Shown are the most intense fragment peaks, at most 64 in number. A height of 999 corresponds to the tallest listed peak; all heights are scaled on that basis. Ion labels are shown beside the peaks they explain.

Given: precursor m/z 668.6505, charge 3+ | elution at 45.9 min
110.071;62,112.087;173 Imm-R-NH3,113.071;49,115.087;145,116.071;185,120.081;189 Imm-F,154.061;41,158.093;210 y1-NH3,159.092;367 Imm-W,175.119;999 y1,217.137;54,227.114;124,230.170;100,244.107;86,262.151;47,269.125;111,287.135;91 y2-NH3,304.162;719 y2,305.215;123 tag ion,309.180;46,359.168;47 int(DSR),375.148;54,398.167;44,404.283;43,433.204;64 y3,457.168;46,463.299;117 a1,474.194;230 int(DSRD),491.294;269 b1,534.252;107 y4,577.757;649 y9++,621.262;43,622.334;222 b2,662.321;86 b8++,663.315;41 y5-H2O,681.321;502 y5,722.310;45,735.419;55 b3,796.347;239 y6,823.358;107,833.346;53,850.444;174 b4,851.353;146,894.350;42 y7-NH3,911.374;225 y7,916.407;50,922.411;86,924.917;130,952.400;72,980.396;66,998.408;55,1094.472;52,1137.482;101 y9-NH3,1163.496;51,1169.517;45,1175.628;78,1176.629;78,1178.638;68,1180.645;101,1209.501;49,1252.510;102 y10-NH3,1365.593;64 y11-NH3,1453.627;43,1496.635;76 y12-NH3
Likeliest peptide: (tmtpro)-WMIDSRDDFTEER
Assignment confidence: firm
Chemical formula: C80[13C]7H131N21[15N]2O29S
Mass error: -4.1 ppm
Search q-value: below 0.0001
Protein match: Succinate dehydrogenase [ubiquinone] iron-sulfur subunit, mitochondrial (SDHB, P21912)
Protein positions: 218-230
Protein's organism: Homo sapiens

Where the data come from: Species of origin: Homo sapiens. The sample: strain: LNCaP; material: nuclear lysate. Proteolysis: trypsin. Acquisition: HCD on Orbitrap Exploris 480.